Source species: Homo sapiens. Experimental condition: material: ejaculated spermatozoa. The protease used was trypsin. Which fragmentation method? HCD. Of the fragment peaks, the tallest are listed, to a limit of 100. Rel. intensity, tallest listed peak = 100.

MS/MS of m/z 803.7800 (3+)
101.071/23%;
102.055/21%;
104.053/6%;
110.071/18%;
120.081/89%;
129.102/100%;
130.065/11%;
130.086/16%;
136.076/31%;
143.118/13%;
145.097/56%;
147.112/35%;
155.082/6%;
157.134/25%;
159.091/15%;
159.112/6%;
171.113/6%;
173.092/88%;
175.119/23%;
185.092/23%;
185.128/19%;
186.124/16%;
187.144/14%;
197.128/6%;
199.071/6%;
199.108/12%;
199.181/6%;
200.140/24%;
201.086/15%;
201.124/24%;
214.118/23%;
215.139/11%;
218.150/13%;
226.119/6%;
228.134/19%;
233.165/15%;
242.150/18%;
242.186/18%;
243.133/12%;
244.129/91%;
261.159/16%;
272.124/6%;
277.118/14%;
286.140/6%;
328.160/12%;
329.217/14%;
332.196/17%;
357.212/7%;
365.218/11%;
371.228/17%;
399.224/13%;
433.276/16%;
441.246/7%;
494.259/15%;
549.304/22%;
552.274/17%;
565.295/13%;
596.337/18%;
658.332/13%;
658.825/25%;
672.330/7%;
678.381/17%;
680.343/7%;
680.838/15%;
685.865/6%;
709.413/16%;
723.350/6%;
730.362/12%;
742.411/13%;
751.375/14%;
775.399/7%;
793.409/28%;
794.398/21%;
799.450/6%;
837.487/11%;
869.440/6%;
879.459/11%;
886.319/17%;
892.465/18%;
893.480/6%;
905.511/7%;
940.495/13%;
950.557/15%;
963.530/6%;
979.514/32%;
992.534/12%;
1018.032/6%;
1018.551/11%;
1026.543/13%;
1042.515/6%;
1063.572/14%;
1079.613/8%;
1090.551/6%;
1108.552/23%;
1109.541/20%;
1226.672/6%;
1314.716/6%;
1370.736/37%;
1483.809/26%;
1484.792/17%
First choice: TAALQNVNILGSFELQLYTGKK picked at isotope +1 - 0.90
PTMs: none
Calculated mass: 2407.3111 Da
Explained intensity: 46%
Bond coverage: 14 of 21
Protein: Protein-glutamine gamma-glutamyltransferase 4 (TGM4, P49221)
Protein's organism: Homo sapiens
Neutral mass: 2408.318 Da (M+1 peak)
Peak identities: y1 147.112; y4 433.276; y5 596.337; y6 709.413; y7 837.487; y8 950.557; y9 1079.613; y10 1226.672; y12 1370.736; y12^2+ 685.865; y13 1483.809; y13^2+ 742.411; y16^2+ 905.511; y18^2+ 1026.543; b2 173.092; b3 244.129; b4 357.212; y1-H2O 129.102; y1-NH3 130.086; y18-NH3^2+ 1018.032; b2-H2O 155.082; b3-H2O 226.119; a2 145.097; a4 329.217; int. NVN 328.160; int. ILGS 371.228; int. NVNI 441.246; imm. Q 101.071; imm. E 102.055; imm. F 120.081; imm. Y 136.076